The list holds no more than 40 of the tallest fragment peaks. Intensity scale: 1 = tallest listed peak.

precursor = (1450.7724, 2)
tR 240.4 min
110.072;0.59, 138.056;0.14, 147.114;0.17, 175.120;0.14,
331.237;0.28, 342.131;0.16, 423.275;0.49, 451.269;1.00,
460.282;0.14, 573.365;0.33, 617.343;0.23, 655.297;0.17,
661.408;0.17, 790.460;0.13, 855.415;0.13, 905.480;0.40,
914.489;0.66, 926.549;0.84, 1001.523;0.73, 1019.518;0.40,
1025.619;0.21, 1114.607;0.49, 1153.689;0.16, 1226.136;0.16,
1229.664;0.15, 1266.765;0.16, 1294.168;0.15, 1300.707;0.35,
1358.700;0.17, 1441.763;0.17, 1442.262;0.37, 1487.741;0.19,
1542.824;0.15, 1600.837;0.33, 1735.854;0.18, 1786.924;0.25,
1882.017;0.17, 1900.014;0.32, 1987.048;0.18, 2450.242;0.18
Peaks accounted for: y1 +K (147.114) | y3 +AI (331.237) | y4 +E (460.282) | y5 +L (573.365) | y8 +PED (914.489) | y9 +S (1001.523) | y10 +L (1114.607) | y12 +SV (1300.707) | y14 +EI (1542.824) | y17 +PIE (1882.017) | y23^2+ (1294.168) | b4 (451.269) | b6 +PI (661.408) | b8 +ED (905.480) | b9 +N (1019.518) | b11 +PI (1229.664) | b12 +E (1358.700) | b13 +E (1487.741) | b14 +I (1600.837) | b16 +SV (1786.924) | b17 +L (1900.014) | b18 +S (1987.048) | a4 (423.275) | p-H2O^2+ (1441.763) | p-NH3^2+ (1442.262) | internal-PED (342.131) | internal-PEDLEA (655.297) | Imm-H (110.072)
Interpretation: ISLHPIEDNPIEEISVLSPEDLEAIK, secure
Chemical formula: C129H210N30O45
Calculated mass: 2899.5066 Da
Error: +8.1 ppm
Bond coverage: 16 of 25
Neutral mass: 2899.530 Da

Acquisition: Organism of origin: Homo sapiens. Sample conditions: material: cell line; strain: IOSE397. Digestion was done with trypsin. MS2 fragmentation method: HCD.